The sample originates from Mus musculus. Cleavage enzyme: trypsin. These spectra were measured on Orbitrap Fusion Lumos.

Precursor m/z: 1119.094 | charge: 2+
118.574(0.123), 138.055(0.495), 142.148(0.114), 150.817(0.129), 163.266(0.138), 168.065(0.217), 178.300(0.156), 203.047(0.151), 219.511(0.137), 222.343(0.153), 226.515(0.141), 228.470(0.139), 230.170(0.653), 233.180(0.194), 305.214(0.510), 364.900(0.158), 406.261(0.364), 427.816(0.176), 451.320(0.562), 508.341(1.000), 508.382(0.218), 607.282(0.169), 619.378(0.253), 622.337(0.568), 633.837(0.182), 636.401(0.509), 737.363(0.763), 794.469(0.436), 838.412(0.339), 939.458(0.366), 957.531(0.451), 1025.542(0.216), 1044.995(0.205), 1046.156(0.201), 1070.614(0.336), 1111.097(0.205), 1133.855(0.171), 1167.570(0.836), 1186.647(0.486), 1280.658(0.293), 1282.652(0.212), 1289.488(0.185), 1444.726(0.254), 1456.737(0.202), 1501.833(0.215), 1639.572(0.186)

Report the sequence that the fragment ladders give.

Given a precursor m/z of 1119.094 and a charge of 2+, the neutral mass equals 2236.173 Da.

Starting from water plus a proton (19.018), the y series reads from the C-terminus:
y1 451.320: +432.302 = K(+304.21)
y2 508.341: +57.021 = G
y3 636.401: +128.060 = Q
y5 794.469: +158.068 = maybe A + S, or G + T; order not shown
y6 957.531: +163.062 = Y
y7 1070.614: +113.083 = L/I
MH+ exceeds the last y ion by 1166.57, corresponding to a gap, not read here

b series from the N-terminal end, starting value H+ (1.007):
b1 406.261: +405.254 = T with the terminal +304.21
b3 622.337: +216.076 = maybe C + L/I, or D + T, or E + S; order not shown
b4 737.363: +115.026 = D
b5 838.412: +101.049 = T
b6 939.458: +101.046 = T
b8 1167.570: +228.112 = maybe D + L/I, or E + V, or M + P; order not shown
b9 1280.658: +113.088 = L/I

Together the steps give [+304.2071]-T<gap 216.076>DTT<gap 228.112>LY<gap 158.068>QGK[+304.2071], with each open stretch written as its mass. L is written for L/I.

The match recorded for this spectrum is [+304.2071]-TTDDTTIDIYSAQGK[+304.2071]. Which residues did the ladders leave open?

216.076 Da is TD, whose residues add up to 216.075.
228.112 Da is ID, whose residues add up to 228.111.
158.068 Da is SA, whose residues add up to 158.069.
Calculated mass 2236.172 Da; observed 2236.173 Da.

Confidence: 0.99
Peak assignments: cleaved tag at 305.214; b(1)+ at 406.261; y(1)+ at 451.320; y(2)+ at 508.341; y(3)-NH3+ at 619.378; b(3)+ at 622.337; y(3)+ at 636.401; b(4)+ at 737.363; y(5)+ at 794.469; b(5)+ at 838.412; b(6)+ at 939.458; y(6)+ at 957.531; y(7)+ at 1070.614; b(8)+ at 1167.570; b(9)+ at 1280.658